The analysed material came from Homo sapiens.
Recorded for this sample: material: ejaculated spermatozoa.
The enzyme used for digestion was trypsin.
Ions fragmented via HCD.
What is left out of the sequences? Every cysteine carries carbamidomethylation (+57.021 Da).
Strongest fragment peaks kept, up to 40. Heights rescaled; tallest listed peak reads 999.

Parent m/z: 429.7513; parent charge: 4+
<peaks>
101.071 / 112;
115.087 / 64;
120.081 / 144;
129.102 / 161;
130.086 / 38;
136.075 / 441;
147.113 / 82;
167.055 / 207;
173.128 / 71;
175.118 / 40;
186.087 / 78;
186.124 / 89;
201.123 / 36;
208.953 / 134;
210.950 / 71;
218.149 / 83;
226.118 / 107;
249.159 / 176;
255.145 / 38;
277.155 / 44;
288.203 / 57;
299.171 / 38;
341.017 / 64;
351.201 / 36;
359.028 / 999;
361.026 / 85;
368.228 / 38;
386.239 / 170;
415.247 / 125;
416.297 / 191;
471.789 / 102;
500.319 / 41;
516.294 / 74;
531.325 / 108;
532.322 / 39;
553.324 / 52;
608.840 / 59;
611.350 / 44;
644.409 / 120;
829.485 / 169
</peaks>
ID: GKSIPQYLGQLDIRK - 99%
Mods: none
Chemical formula: C77H130N22O22
Error: +1.8 ppm
Intensity explained: 45%
Source protein: Armadillo repeat-containing protein 12 (ARMC12, Q5T9G4)
Residues: 2-16
Species: Homo sapiens
Observed mass: 1714.976 Da
Stretches of unproven order: G1-K2, S3-I4, P5-Q6, G9-Q10, I13-R14
Fragment annotation: y1 +K = 147.11, y3 +IR = 416.30, y4 +D = 531.33, y5 +L = 644.41, y7 +GQ = 829.49, y7++ = 415.25, y8++ +L = 471.79, y9++ +Y = 553.32, b2 +GK = 186.12, b4 +SI = 386.24, b6 +PQ = 611.35, y1-H2O = 129.10, y1-NH3 = 130.09, y10-NH3++ = 608.84, b3-H2O = 255.15, b4-H2O = 368.23, internal LGQ = 299.17, Q immonium = 101.07, Y immonium = 136.08